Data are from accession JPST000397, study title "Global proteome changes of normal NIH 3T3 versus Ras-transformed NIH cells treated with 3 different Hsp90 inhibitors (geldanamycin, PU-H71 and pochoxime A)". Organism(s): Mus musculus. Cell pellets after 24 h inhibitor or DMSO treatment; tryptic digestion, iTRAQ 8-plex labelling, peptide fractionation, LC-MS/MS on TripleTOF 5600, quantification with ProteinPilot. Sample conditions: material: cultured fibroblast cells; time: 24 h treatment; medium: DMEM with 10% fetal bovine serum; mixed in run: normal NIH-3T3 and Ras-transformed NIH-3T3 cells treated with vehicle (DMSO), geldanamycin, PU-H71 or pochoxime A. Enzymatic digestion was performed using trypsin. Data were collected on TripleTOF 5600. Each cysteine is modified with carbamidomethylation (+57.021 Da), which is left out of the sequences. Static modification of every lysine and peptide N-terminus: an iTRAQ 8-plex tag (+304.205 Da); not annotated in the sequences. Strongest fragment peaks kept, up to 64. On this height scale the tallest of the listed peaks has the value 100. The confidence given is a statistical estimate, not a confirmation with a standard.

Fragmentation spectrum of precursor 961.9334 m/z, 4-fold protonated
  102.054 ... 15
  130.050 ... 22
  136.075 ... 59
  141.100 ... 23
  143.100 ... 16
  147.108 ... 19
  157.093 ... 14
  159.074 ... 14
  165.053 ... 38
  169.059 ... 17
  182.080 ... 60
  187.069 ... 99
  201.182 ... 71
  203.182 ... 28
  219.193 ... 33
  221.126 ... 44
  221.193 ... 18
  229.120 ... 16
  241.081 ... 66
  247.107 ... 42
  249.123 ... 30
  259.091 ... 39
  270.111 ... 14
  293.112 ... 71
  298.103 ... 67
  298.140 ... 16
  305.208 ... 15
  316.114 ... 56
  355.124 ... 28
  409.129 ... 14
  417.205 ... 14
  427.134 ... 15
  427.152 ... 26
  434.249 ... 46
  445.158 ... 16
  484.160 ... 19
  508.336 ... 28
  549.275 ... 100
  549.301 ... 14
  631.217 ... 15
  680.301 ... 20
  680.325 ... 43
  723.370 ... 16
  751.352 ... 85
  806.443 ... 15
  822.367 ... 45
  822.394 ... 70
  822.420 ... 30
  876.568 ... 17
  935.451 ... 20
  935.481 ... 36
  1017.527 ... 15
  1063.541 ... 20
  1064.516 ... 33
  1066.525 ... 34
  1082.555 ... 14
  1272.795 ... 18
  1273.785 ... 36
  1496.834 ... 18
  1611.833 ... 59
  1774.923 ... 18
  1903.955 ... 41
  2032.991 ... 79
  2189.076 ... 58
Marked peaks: 182.080: y1 +Y, 434.249: b1 +E, 549.275: b2 +D, 680.325: b3 +M, 751.352: b4 +A, 822.394: b5 +A, 935.481: b6 +L, 1064.516: b7 +E, 1496.834: b8 +K, 1611.833: b9 +D, 806.443: b9++, 1774.923: b10 +Y, 1903.955: b11 +E, 2032.991: b12 +E, 1066.525: b13++ +V, 2189.076: b14 +G, 293.112: y2-H2O, 159.074: internal EG-CO, 169.059: internal EG-H2O, 187.069: internal EG, 229.120: internal EV, 241.081: internal EE-H2O, 259.091: internal EE, 298.103: internal EGE-H2O, 316.114: internal EGE, 445.158: internal EGEE, 102.054: Imm-E, 136.075: Imm-Y
Match: EDMAALEKDYEEVGVDSVEGEGEEEGEEY
Reliability: high
PTMs: only the fixed ones
Calculated monoisotopic mass: 3843.7142 Da
Error: -2.5 ppm
Share of listed intensity explained: 61%
Bonds covered: 15 of 28
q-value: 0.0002
Neutral mass: 3843.704 Da